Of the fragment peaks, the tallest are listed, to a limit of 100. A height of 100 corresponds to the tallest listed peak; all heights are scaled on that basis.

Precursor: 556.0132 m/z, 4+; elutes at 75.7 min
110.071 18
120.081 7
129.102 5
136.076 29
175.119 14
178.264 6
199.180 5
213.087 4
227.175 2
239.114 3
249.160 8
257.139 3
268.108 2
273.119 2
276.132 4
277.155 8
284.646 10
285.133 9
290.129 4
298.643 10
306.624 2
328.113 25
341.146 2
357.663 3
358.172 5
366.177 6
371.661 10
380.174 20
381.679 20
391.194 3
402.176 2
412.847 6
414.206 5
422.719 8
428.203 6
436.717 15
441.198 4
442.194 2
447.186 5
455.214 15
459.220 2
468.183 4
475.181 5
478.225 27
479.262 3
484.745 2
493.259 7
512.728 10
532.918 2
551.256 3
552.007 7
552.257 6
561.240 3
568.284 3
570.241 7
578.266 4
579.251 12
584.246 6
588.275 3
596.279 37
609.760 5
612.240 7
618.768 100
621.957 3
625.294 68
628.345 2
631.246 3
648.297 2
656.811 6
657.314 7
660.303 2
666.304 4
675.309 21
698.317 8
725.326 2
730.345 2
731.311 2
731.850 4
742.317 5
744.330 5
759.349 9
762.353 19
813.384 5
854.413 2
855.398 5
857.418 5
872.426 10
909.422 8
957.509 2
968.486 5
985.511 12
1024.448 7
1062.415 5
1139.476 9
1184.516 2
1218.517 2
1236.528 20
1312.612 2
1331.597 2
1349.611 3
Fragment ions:
175.12 → y1 +R
391.19 → y3 +TD
478.23 → y4 +S
625.29 → y5 +F
762.35 → y6 +H
381.68 → y6 2+
909.42 → y7 +F
455.21 → y7 2+
1024.45 → y8 +D
512.73 → y8 2+
1139.48 → y9 +D
570.24 → y9 2+
1236.53 → y10 +P
618.77 → y10 2+
412.85 → y10 3+
1349.61 → y11 +L
675.31 → y11 2+
731.85 → y12 2+ +L
813.38 → y13 2+ +Y
588.28 → y14 3+ +H
621.96 → y15 3+ +T
660.30 → y16 3+ +D
698.32 → y17 3+ +N
358.17 → b3 +KND
459.22 → b4 +T
596.28 → b5 +H
298.64 → b5 2+
759.35 → b6 +Y
380.17 → b6 2+
872.43 → b7 +L
436.72 → b7 2+
985.51 → b8 +L
493.26 → b8 2+
1312.61 → b11 +PDD
656.81 → b11 2+
730.35 → b12 2+ +F
532.92 → b13 3+ +H
273.12 → y2-NH3
561.24 → y9-H2O 2+
1218.52 → y10-H2O
609.76 → y10-H2O 2+
1331.60 → y11-H2O
666.30 → y11-H2O 2+
341.15 → b3-NH3
442.19 → b4-NH3
578.27 → b5-H2O
579.25 → b5-NH3
290.13 → b5-NH3 2+
742.32 → b6-NH3
371.66 → b6-NH3 2+
854.41 → b7-H2O
855.40 → b7-NH3
428.20 → b7-NH3 2+
968.49 → b8-NH3
484.75 → b8-NH3 2+
648.30 → b11-NH3 2+
568.28 → a5
957.51 → a8
199.18 → internal-LL-CO
213.09 → internal-PD
227.18 → internal-LL
239.11 → internal-TH
249.16 → internal-YL-CO
257.14 → internal-FH-CO
277.16 → internal-YL
285.13 → internal-FH
328.11 → internal-PDD
402.18 → internal-THY
441.20 → internal-LPDD
468.18 → internal-NDTH
475.18 → internal-PDDF
612.24 → internal-PDDFH
110.07 → immonium H
120.08 → immonium F
136.08 → immonium Y
657.31 → b11 2+ isotope
Matches:
  KNDTHYLLPDDFHFSTDR 99%
Modified residues: none; Elemental formula: C99H141N27O32; Theoretical neutral mass: 2220.0236 Da; Explained intensity: 88%; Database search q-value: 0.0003; Protein: Condensin complex subunit 2 (BRN1, P38170); Precursor neutral mass: 2220.024 Da; Order not shown by the fragments: T16-D17

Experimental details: The sample was prepared from Saccharomyces cerevisiae. Peptides were produced with trypsin as the protease. Acquired on Orbitrap Fusion Lumos.